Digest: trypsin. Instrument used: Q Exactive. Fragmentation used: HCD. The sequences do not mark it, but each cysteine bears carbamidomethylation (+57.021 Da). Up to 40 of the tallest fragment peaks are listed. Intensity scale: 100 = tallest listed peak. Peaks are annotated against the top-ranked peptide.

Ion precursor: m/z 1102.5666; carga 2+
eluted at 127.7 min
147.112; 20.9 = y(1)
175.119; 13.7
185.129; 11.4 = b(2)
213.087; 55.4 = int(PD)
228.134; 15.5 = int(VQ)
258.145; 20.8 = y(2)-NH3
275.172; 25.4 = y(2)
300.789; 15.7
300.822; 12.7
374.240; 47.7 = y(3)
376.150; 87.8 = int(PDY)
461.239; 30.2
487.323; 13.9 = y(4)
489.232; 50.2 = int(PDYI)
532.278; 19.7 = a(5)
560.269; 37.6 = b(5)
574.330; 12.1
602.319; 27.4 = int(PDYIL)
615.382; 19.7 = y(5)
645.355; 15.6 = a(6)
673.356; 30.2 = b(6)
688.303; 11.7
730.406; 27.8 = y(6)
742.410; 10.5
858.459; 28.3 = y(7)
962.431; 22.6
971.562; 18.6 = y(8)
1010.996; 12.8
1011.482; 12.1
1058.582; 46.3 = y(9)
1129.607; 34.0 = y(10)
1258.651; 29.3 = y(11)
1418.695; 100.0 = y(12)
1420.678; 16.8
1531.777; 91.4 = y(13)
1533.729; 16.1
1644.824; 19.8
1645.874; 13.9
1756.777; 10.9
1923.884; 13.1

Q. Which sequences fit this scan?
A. IAPDYILCEASLQDQIVQK (confident)

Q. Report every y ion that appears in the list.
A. y1, y2, y3, y4, y5, y6, y7, y8, y9, y10, y11, y12 and y13.